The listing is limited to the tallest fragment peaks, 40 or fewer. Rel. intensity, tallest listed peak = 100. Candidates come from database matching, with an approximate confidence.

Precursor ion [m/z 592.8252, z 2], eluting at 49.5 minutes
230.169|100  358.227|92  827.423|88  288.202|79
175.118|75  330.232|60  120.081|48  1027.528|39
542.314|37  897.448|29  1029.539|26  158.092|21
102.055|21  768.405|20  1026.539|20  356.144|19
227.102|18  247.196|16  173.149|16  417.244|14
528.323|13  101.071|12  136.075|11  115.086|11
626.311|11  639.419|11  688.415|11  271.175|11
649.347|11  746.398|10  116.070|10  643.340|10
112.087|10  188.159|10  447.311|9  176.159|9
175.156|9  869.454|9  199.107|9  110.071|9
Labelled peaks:
175.12,y1
288.20,y2
417.24,y3
643.34,y5
827.42,y7
358.23,b1
542.31,b3
768.41,b5
897.45,b6
158.09,y1-NH3
271.18,y2-NH3
626.31,y5-NH3
330.23,a1
869.45,a6
199.11,int(PE-CO)
227.10,int(PE)
356.14,int(PEE)
101.07,imm Q
102.06,imm E
112.09,imm R-NH3
230.17,cleaved tag
Best hit: (+229.16)-QPSPEELR - 99%
Modifications: a TMT 6/10/11-plex tag on the N-terminus; Chemical formula: C48[13C]4H86N13[15N]O17; Mass error: -3.5 ppm; Protein: Protein PRRC2C (Prrc2c, Q3TLH4); Organism: Mus musculus; Observed mass: 1183.636 Da; Residues whose order the peaks leave open: P2-S3, P4-E5

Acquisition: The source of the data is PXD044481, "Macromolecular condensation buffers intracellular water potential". The analysed material came from Mus musculus. Proteolytic enzyme: trypsin. For these measurements the instrument was Q Exactive and fragmentation was done by HCD.